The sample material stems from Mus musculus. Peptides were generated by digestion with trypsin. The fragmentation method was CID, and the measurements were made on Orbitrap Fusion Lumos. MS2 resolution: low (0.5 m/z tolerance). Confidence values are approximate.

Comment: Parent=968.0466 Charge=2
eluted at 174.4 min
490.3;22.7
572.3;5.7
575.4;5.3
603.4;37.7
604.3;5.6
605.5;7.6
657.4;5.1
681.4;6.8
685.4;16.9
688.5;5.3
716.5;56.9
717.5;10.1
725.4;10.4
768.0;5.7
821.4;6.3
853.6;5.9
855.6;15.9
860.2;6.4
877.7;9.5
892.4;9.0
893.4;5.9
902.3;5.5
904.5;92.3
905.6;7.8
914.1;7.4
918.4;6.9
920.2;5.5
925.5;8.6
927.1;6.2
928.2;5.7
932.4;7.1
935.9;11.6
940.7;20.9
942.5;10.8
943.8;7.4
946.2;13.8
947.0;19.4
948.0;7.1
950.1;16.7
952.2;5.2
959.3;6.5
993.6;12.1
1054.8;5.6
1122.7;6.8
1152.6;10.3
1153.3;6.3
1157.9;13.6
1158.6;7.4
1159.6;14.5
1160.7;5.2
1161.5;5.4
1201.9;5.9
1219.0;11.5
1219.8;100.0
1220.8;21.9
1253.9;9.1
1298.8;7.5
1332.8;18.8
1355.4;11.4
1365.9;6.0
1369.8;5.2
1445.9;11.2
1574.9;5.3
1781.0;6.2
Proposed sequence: [TMT6plex]-MELLPETSSLTQK[TMT6plex] (very high)
PTMs: a TMT 6/10/11-plex tag on the N-terminus and a TMT 6/10/11-plex tag on K13; Molecular formula: C79[13C]8H149N17[15N]2O27S; Precursor error: -0.7 ppm; Bond coverage: 8 of 12; Precursor neutral mass: 1934.079 Da; Order not shown by the fragments: S8-L10, T11-K13
Identified fragments:
  490.3 b2
  575.4 a3
  603.4 b3
  604.3 b3 isotope
  605.5 y3
  688.5 a4
  716.5 b4
  717.5 b4 isotope
  892.4 y6
  893.4 y6 isotope
  925.5 b6-NH3
  942.5 b6
  959.3 precursor-H2O 2+
  993.6 y7
  1122.7 y8
  1219.8 y9
  1220.8 y9 isotope
  1332.8 y10
  1445.9 y11
  1574.9 y12